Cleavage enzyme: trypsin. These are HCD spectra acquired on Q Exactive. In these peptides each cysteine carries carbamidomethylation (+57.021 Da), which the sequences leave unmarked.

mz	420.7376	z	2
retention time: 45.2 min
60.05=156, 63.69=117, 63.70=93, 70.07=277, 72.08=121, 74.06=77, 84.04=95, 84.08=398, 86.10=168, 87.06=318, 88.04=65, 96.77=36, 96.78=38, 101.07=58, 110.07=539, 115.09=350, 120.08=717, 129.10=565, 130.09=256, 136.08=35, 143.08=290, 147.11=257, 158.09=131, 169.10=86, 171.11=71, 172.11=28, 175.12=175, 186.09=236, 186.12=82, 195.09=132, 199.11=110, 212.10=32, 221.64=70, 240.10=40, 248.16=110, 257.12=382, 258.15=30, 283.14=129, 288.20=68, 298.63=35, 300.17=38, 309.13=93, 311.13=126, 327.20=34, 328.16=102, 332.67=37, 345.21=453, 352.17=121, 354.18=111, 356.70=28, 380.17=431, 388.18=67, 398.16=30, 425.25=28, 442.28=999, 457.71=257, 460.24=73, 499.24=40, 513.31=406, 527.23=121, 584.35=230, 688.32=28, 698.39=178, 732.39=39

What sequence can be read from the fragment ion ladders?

Converting the precursor at m/z 420.7376 (2+) to neutral mass gives 839.461 Da.

y series, read from the C-terminus, beginning at water plus a proton (19.018):
y1 175.12: +156.10 = R
y? 442.28: +267.16 = a gap that this step does not resolve
y? 513.31: +71.03 = A
y? 584.35: +71.04 = A
y? 698.39: +114.04 = N
Mass difference, last y ion to MH+: 142.08 = tentatively A + A

b ions read from the N-terminal end; the starting point is a proton (1.007):
b2 143.08: +142.07 = tentatively A + A
b3 257.12: +114.04 = N
b4 328.16: +71.04 = A

The steps fix (142.07 Da)NAA(267.16 Da)R, where a mass stands for residues that they leave open.

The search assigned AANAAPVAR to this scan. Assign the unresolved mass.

Gap 142.07 -> AA (142.074)
Gap 267.16 -> PVA (267.158)
The whole peptide comes to 839.461 Da, against 839.461 measured.

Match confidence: 0.99
Assigned peaks:
70.07,immonium P
72.08,immonium V
87.06,immonium N
115.09,a2
143.08,b2
158.09,y1-NH3
175.12,y1
221.64,y4²⁺
240.10,b3-NH3
257.12,b3
300.17,a4
311.13,b4-NH3
328.16,b4
354.18,int. NAAP
425.25,y4-NH3
442.28,y4
513.31,y5
584.35,y6
698.39,y7